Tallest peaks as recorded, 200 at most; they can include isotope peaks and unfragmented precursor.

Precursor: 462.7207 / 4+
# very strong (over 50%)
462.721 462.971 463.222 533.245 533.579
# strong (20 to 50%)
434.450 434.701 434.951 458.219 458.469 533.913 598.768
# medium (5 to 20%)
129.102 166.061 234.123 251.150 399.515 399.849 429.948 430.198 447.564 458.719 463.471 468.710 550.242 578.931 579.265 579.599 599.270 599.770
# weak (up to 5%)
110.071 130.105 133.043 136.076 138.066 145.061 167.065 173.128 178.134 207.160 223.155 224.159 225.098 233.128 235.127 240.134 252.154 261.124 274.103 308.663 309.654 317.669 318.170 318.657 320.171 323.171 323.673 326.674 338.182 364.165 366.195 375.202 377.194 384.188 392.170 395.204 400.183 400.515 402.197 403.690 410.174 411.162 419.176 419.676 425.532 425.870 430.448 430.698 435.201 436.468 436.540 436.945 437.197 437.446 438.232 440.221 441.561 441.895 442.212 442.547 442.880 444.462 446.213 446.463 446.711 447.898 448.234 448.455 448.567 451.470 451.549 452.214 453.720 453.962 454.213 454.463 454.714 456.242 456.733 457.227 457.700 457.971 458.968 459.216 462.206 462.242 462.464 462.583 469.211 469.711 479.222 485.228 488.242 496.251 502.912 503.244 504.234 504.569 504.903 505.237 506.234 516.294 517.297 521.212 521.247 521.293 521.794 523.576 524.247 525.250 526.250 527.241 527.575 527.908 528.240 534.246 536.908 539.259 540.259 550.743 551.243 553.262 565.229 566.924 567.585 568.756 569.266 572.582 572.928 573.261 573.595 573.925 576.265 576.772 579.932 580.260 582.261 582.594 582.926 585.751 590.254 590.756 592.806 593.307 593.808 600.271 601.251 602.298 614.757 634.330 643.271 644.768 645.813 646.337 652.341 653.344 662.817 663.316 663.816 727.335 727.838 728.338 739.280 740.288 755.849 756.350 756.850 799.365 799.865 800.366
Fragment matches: y3 = 392.170, y4 = 521.212, y6++ = 419.176, y7++ = 468.710, y8++ = 550.242, y9++ = 598.768, y9+++ = 399.515, y10++ = 662.817, y10+++ = 442.212, y11++ = 727.335, y11+++ = 485.228, y12++ = 755.849, y12+++ = 504.234, y13++ = 799.365, y13+++ = 533.245, y13++++ = 400.183, y14+++ = 578.931, y14++++ = 434.450, b2 = 251.150, b3 = 338.182, b4 = 395.204, b5 = 524.247, b6 = 652.341, b6++ = 326.674, b7++ = 375.202, b8++ = 456.733, y6-H2O++ = 410.174, y9-NH3++ = 590.254, b3-H2O = 320.171, b4-H2O = 377.194, b5-H2O = 506.234, b6-H2O = 634.330, b6-H2O++ = 317.669, b7-H2O++ = 366.195, a2 = 223.155, a5 = 496.251, precursor-H2O++++ = 458.219, precursor-NH3++++ = 458.469, precursor++++ = 462.721, int. SG = 145.061, int. HS = 225.098, int. PY-CO = 233.128, int. PY = 261.124, int. SGE = 274.103, int. SGEK = 402.197, int. HSGE = 411.162, imm(H) = 110.071, imm(C(cam)) = 133.043, imm(Y) = 136.076, a2 isotope = 224.159, b2 isotope = 252.154, b6-H2O++ isotope = 318.170, y9+++ isotope = 399.849, y6++ isotope = 419.676, y14++++ isotope = 434.701, y14++++ 2nd isotope = 434.951, y14++++ 3rd isotope = 435.201, y10+++ isotope = 442.547, y10+++ 2nd isotope = 442.880, precursor-NH3++++ isotope = 458.719, precursor-NH3++++ 2nd isotope = 458.968, precursor-NH3++++ 3rd isotope = 459.216, precursor++++ isotope = 462.971, precursor++++ 2nd isotope = 463.222, precursor++++ 3rd isotope = 463.471, y7++ isotope = 469.211, y7++ 2nd isotope = 469.711, y12+++ isotope = 504.569, y12+++ 2nd isotope = 504.903, y12+++ 3rd isotope = 505.237, b5 isotope = 525.250, b5 2nd isotope = 526.250, y13+++ isotope = 533.579, y13+++ 2nd isotope = 533.913, y13+++ 3rd isotope = 534.246, y8++ isotope = 550.743, y8++ 2nd isotope = 551.243, y14+++ isotope = 579.265, y14+++ 2nd isotope = 579.599, y14+++ 3rd isotope = 579.932, y9-NH3++ isotope = 590.756, y9++ isotope = 599.270, y9++ 2nd isotope = 599.770, y9++ 3rd isotope = 600.271, b6 isotope = 653.344, y10++ isotope = 663.316, y10++ 2nd isotope = 663.816, y11++ isotope = 727.838, y11++ 2nd isotope = 728.338, y12++ isotope = 756.350, y12++ 2nd isotope = 756.850, y13++ isotope = 799.865, y13++ 2nd isotope = 800.366
Peptide: IHSGEKPYVC[+57.0215]REC[+57.0215]GR (prob. 99%)
Mods: carbamidomethylation on C10 and carbamidomethylation on C13 | Error: -1.6 ppm | Share of listed intensity explained: 87% | Precursor neutral mass: 1846.854 Da | Order taken from the database: C10-R11, C13-R15

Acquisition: The sample: run type: standard. Fragmentation by HCD. Material: synthetic peptides.